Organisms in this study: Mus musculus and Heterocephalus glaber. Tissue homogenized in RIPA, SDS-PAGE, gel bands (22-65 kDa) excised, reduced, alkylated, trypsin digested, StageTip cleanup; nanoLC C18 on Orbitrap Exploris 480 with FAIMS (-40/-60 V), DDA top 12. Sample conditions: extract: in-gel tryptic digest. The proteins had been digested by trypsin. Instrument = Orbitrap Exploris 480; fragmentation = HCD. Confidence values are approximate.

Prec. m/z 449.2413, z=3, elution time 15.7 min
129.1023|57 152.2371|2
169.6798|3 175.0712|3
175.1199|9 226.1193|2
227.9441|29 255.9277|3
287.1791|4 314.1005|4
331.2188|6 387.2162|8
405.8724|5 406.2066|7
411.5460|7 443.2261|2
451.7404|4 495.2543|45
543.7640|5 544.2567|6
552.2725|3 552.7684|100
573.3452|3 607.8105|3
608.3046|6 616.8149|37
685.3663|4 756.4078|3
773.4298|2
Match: LKDSEAELQ(+0.98)RR (98%)
Chemical formula: C55H96N18O21; Calculated monoisotopic mass: 1344.6997 Da; Share of listed intensity explained: 69%; Cleavages seen: 8 of 10; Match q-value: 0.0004
Identified fragments: 175.1199 [y1+] | 287.1791 [y4++] | 331.2188 [y2+] | 387.2162 [y6++] | 411.5460 [y10+++] | 443.2261 [y7-NH3++] | 451.7404 [y7++] | 495.2543 [y8++] | 543.7640 [y9-H2O++] | 544.2567 [y9-NH3++] | 552.7684 [y9++] | 573.3452 [y4+] | 607.8105 [y10-H2O++] | 608.3046 [y10-NH3++] | 616.8149 [y10++] | 685.3663 [y5-NH3+] | 756.4078 [y6-NH3+] | 773.4298 [y6+]